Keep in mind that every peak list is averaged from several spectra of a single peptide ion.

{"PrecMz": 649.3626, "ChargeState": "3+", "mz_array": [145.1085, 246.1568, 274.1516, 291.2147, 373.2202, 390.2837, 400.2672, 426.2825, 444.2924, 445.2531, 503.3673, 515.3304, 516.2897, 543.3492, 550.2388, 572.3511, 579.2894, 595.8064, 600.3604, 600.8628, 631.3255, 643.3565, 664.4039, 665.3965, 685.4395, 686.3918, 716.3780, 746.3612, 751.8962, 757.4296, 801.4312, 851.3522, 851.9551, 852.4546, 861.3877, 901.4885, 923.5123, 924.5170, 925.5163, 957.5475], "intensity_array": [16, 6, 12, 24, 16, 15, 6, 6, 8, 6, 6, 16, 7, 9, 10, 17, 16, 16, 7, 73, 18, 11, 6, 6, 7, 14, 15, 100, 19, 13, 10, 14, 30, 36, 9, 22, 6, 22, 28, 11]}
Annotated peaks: 746.3612 is y6 | 600.8628 is b10^2 | 852.4546 is y15^2 iso1 | 851.9551 is y15^2 | 751.8962 is y13^2 | 631.3255 is y10^2 | 572.3511 is b5 | 595.8064 is y9^2 | 145.1085 is whole tag | 515.3304 is b4 | 716.3780 is y12^2 | 643.3565 is prec-H2O^3 | 550.2388 is y4 | 801.4312 is y14^2 | 543.3492 is b9^2 | 861.3877 is y7 | 444.2924 is b3 | 516.2897 is int AGK[iTRAQ4plex]D | 685.4395 is b6 | 445.2531 is int GK[iTRAQ4plex]D | 426.2825 is b3-H2O
Top candidate: [iTRAQ4plex]-VTVAGLAGK[iTRAQ4plex]DPVQC[Carbamidomethyl]SR
Match probability: 0.99
Other contenders: none
Modifications: an iTRAQ 4-plex tag on the N-terminus, an iTRAQ 4-plex tag on K9 and carbamidomethylation on C14 | Formula: C77[13C]6H144N24[15N]2O25S

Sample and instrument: The sample under study is from Plasmodium falciparum. Fragmentation method: HCD.